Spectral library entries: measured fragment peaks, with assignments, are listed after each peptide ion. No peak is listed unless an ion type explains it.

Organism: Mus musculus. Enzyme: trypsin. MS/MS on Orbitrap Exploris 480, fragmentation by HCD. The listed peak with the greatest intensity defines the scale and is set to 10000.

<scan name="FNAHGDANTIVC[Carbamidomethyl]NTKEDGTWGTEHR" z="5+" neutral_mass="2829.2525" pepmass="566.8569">
<mz_array>120.081 599.289 159.091 110.071 175.119 312.178 785.368 845.865 542.268 827.338 384.675 187.144 895.400 441.220 185.165 1187.506 943.438 133.043 928.390 581.277 910.379 470.218 260.106 1058.459 642.261 765.851 837.355 300.149 393.190 262.117 215.138 258.143 442.217 658.305 757.343 456.194 886.389 275.080 836.859 455.692 564.245 216.097 209.103 213.160</mz_array>
<intensity_array>10000 9194 8232 5532 3574 3047 2786 2507 2183 2029 2002 1801 1702 1494 1394 1329 1326 1201 1154 1097 1068 1049 1031 992 981 967 957 954 931 916 886 836 803 771 762 731 725 723 695 692 624 622 598 552</intensity_array>
<label>"imm F" "y_5" "imm W" "imm H" "y_1" "y_2" "y_6" "y_14^2" "y_4" "b_8" "y_6-NH3^2" "internal TI-CO" "y_15^2" "y_3" "internal IV-CO" "y_10" "y_8" "imm C(cam)" "b_9" "y_5-H2O" "b_9-H2O" "b_4" "internal VC[Carbamidomethyl]" "y_9" "b_6" "y_13^2" "y_14-NH3^2" "y_5^2" "y_6^2" "b_2" "internal TI" "internal KE" "a_4" "y_11^2" "y_13-NH3^2" "b_9-H2O^2 isotope" "y_15-H2O^2" "internal C[Carbamidomethyl]N" "y_14-H2O^2" "b_9-H2O^2" "y_14^3" "internal NT" "internal AH" "internal IV"</label>
</scan>
Match confidence: 99%

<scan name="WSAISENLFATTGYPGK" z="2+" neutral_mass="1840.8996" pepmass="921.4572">
<mz_array>301.187 327.145 159.091 1384.674 941.472 129.102 256.108 794.402 345.155 136.075 723.368 147.113 622.322 274.119 204.134 521.271 120.081 1168.602 464.250 1054.558 217.081 444.210 1151.570 1297.640 283.176 130.085 331.123 246.124 1497.753 1150.579 189.087 884.419 183.112 201.125</mz_array>
<intensity_array>10000 7261 4290 2783 2747 2527 2499 2495 2487 2076 2058 1671 1582 1567 1499 1414 1375 1296 1110 1069 1030 799 762 756 688 687 671 641 598 532 517 495 486 486</intensity_array>
<label>"y_3" "b_3-H2O" "imm W" "y_13" "y_9" "y_1-H2O" "b_2-H2O" "y_8" "b_3" "imm Y" "y_7" "y_1" "y_6" "b_2" "y_2" "y_5" "imm F" "y_11" "y_4" "y_10" "internal SE" "internal ISEN" "y_11-NH3" "y_12" "y_3-H2O" "y_1-NH3" "internal SEN" "a_2" "y_14" "y_11-H2O" "internal SE-CO" "b_8-NH3" "internal IS-H2O" "internal IS"</label>
</scan>
Match confidence: 99%